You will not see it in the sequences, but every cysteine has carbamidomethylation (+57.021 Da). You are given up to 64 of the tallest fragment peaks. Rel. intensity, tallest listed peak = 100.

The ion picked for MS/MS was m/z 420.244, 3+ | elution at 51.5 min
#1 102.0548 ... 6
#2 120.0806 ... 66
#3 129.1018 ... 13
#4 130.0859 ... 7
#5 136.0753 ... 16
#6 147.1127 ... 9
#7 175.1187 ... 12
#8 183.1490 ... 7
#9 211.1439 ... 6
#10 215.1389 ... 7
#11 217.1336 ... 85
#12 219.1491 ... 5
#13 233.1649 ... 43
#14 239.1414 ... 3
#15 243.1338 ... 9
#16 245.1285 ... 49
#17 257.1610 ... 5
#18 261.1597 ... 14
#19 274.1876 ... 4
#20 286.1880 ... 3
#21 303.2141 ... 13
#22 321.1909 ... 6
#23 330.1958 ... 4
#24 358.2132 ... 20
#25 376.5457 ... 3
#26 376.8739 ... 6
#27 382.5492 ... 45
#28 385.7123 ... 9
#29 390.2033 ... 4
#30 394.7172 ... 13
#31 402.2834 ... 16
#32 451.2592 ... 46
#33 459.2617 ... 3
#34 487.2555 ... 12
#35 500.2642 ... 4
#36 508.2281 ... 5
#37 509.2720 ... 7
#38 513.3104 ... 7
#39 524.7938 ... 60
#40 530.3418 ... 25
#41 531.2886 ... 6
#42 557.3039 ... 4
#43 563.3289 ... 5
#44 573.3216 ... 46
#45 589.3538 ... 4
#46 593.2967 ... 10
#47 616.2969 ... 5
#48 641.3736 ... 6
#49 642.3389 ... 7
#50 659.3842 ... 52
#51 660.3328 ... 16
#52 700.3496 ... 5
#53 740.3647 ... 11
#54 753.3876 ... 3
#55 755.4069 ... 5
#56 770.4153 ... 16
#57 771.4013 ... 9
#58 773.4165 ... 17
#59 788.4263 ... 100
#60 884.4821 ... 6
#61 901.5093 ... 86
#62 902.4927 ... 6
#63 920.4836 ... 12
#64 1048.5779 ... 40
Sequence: IPFLEEQVRK
Certainty: 99%
Modifications: none
Formula: C58H95N15O16
Matched intensity: 84%
Bond coverage: 9 of 9
Protein: Protein PLASTID TRANSCRIPTIONALLY ACTIVE 7 (KIW84_052356, A0A9D5AF15)
Location: 68-77
Residues whose order the peaks leave open: none
Identified fragments:
y6+	788.4263
y7+	901.5093
internal PF-CO	217.1336
Imm-F	120.0806
y8++	524.7938
y5+	659.3842
internal PF	245.1285
y9++	573.3216
y7++	451.2592
y9+++	382.5492
internal FL-CO	233.1649
y8+	1048.5779
y4+	530.3418
b3+	358.2132
y3+	402.2834
y6-H2O+	770.4153
internal FL	261.1597
y2+	303.2141
y6++	394.7172
y1-H2O+	129.1018
internal PFLE	487.2555
internal LE	243.1338
y6-NH3+	771.4013
y1+	147.1127
y6-H2O++	385.7123
internal LE-CO	215.1389
y4-NH3+	513.3104
a2+	183.1490
y1-NH3+	130.0859
b2+	211.1439
y7-NH3+	884.4821
y5-H2O++	321.1909
Imm-E	102.0548
y5-H2O+	641.3736
internal PFLEE	616.2969
y4-NH3++	257.1610
internal FLE	390.2033
y5++	330.1958
y2-NH3+	286.1880

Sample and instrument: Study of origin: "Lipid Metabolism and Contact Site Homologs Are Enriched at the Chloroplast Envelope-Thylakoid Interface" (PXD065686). The sample comes from Lathyrus oleraceus. The sample: material: chloroplast membrane fraction; extract: sucrose gradient membrane fraction, in-gel tryptic digest. Enzymatic digestion was performed using trypsin. The instrument in this experiment was Orbitrap Eclipse.